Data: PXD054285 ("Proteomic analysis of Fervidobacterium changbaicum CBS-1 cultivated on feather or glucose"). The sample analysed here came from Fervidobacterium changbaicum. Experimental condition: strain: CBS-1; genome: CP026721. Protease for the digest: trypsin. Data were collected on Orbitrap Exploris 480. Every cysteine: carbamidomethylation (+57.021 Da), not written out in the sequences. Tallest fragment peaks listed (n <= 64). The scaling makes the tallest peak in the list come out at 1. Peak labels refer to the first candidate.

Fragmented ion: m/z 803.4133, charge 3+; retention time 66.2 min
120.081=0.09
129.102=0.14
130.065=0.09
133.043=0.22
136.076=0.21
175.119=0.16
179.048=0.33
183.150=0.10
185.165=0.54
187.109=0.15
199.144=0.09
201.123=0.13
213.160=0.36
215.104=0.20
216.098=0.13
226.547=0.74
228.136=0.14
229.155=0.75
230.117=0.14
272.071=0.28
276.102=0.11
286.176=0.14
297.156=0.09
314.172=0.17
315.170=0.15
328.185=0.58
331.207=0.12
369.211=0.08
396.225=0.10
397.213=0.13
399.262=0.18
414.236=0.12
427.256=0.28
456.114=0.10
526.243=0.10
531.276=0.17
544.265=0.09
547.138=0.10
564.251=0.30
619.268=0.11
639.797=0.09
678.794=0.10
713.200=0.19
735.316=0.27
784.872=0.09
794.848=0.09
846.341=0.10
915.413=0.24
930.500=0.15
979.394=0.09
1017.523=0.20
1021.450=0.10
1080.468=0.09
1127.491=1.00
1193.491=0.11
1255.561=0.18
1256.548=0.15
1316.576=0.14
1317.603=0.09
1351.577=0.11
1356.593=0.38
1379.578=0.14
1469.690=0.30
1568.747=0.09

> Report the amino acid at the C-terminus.
R = arginine.

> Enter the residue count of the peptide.
22 amino acid residues.

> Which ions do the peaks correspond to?
175.119 [y1], 331.207 [y3], 915.413 [y8], 1127.491 [y10], 564.251 [y10++], 1255.561 [y11], 1356.593 [y12], 678.794 [y12++], 1469.690 [y13], 1568.747 [y14], 784.872 [y14++], 213.160 [b2], 328.185 [b3], 427.256 [b4], 619.268 [y11-H2O++], 185.165 [a2], 399.262 [a4], 286.176 [int(SVV)], 314.172 [int(VDV)], 414.236 [int(VVQS)], 133.043 [immonium C(cam)]

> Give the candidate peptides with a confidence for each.
LVDVVQSVVITQPDCGTHEGVR (99%)

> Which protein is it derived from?
DNA-directed RNA polymerase subunit beta' (rpoC, A0ABX5QT54), residues 1064 to 1085.

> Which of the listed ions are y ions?
y1, y3, y8, y10, y11, y12, y13 and y14.

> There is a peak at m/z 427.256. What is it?
m/z 427.256, ion b4, the first 4 residues (LVDV), charge 1+.

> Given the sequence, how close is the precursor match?
A theoretical m/z of 803.4128 puts the error at +0.6 ppm.